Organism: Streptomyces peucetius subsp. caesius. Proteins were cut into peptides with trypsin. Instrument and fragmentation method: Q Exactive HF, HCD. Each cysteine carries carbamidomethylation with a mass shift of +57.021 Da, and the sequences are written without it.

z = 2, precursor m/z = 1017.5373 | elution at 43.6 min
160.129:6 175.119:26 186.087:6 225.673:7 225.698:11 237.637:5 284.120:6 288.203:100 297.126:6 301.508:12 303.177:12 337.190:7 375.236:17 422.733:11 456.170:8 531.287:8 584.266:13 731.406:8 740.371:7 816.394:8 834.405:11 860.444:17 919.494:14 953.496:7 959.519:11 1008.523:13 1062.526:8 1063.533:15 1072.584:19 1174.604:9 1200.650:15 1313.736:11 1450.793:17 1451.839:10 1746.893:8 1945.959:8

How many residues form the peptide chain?
Peptide length = 18 residues.

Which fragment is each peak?
y1 +R (175.119), y2 +I (288.203), y5 +GAD (531.287), y7 +TV (731.406), y8 +E (860.444), y9 +V (959.519), y10 +L (1072.584), y11 +Q (1200.650), y12 +L (1313.736), y13 +H (1450.793), y17++ (953.496), b5 (584.266), b7 +HL (834.405), b10 +QLV (1174.604), b16 (1746.893), b3-H2O (337.190), b7-H2O (816.394), precursor-H2O++ (1008.523), internal PEND (456.170)

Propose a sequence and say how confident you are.
KPENDHLQLVETVGADIR
Confidence: 99%
Lower-ranked matches: n/a

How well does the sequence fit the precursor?
The calculated m/z is 1017.5344, so the error is +2.9 ppm.